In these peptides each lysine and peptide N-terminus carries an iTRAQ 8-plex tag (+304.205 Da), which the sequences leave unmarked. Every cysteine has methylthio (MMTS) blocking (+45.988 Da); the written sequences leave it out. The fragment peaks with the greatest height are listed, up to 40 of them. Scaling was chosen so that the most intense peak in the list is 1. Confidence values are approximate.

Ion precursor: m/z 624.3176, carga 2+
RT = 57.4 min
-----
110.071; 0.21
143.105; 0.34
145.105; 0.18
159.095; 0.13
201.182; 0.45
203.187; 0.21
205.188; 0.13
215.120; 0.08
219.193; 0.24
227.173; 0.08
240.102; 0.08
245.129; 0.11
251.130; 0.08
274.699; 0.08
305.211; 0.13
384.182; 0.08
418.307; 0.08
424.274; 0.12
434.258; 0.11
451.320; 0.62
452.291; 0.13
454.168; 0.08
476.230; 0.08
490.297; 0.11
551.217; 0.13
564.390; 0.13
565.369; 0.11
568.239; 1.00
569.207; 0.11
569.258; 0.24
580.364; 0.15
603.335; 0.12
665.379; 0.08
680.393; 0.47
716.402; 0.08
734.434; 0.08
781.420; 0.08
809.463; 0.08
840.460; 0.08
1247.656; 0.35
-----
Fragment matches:
ion	m/z
y4	568.239
b2	565.369
b3	680.393
y4-17	551.217
cleaved tag	305.211
Candidates:
* FIDPFCR [80%]
Precursor neutral mass: 1246.621 Da

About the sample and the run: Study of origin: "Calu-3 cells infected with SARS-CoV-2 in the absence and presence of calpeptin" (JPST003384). The biological material was derived from Homo sapiens. Experimental condition: strain: Calu-3; material: cells. Enzyme used for proteolysis: trypsin. The experiment used TripleTOF 5600 as its mass spectrometer.